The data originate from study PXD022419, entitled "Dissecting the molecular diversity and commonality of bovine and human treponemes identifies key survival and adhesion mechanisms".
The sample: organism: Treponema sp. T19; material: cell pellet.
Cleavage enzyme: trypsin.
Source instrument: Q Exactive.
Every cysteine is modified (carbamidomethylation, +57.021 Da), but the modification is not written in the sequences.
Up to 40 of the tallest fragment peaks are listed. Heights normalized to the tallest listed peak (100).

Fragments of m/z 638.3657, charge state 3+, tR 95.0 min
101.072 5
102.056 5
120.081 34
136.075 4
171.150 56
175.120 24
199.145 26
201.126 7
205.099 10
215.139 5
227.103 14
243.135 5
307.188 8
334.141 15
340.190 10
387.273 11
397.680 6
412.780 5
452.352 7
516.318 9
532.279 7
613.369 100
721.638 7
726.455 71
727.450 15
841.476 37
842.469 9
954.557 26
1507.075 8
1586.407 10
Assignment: VVFGEIQSVLDLPELVR (0.99)
PTMs: none; Theoretical neutral mass: 1912.0670 Da; Precursor mass error: +4.3 ppm; Explained intensity: 86%; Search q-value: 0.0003; Observed mass: 1912.075 Da; Residues whose order the peaks leave open: F3-E5, I6-V9, L15-V16
Fragment matches:
101.07,imm Q
102.06,imm E
120.08,imm F
171.15,a2
175.12,y1
199.15,b2
205.10,FG internal
215.14,EI-CO internal
227.10,PE internal
243.14,EI internal
307.19,y5++
334.14,FGE internal
340.19,LPE internal
387.27,y3
516.32,y4
532.28,b5
613.37,y5
726.46,y6
841.48,y7
954.56,y8